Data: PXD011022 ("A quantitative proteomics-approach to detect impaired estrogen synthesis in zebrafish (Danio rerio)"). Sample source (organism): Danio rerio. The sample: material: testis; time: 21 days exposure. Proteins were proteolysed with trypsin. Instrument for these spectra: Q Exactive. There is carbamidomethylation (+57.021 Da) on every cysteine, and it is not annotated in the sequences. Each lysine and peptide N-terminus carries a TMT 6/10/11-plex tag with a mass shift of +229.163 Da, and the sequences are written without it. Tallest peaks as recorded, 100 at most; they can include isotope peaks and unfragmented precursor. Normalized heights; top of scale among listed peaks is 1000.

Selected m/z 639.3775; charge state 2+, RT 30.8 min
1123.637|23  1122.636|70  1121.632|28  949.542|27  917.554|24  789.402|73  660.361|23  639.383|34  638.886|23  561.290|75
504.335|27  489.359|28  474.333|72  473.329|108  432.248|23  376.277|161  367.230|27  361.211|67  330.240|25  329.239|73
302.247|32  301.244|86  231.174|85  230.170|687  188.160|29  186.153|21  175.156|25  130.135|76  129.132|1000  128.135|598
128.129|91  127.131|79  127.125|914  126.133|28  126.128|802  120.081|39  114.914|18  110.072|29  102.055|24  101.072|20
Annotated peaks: y1 +K at 376.277 | y2 +L at 489.359 | y6 at 917.554 | b1 +M at 361.211 | b2 +A at 432.248 | b3 +E at 561.290 | b4 +V at 660.361 | b5 +E at 789.402 | precursor++ at 639.383 | imm. E at 102.055 | cleaved tag at 230.170 | reporter ion at 126.128 | reporter ion at 126.133 | reporter ion at 127.125 | reporter ion at 127.131 | reporter ion at 128.129 | reporter ion at 128.135 | reporter ion at 129.132 | reporter ion at 130.135 | cleaved tag M+1 at 231.174
Possible sequences: {"MAEVELK": "99%"}
Chemical formula: C51[13C]8H102N10[15N]2O16S | Mass error: -4.9 ppm | Intensity explained: 86% | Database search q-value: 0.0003 | Measured neutral mass: 1276.740 Da | Residues the ladder does not order: none